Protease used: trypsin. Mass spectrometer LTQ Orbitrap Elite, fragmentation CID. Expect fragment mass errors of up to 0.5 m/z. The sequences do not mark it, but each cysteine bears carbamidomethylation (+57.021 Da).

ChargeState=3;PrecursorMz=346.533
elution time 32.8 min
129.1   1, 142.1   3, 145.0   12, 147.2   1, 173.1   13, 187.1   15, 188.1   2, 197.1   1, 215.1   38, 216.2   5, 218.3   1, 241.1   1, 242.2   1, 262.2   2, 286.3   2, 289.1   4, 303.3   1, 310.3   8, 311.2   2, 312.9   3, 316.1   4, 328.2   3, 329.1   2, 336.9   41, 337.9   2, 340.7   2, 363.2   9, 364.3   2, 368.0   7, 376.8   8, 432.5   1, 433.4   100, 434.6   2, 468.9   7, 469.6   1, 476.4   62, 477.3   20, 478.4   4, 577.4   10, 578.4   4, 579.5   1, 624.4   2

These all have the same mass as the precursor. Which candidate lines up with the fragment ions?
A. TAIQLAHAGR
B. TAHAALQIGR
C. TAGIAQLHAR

(A)
Number of matched b and y ions: 10 for A, 7 for B and 6 for C.

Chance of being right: 0.98
Ions assigned: 376.8 is y7(2+), 433.4 is y8(2+), 468.9 is y9(2+), 173.1 is b2, 215.1 is y2-17, 145.0 is a2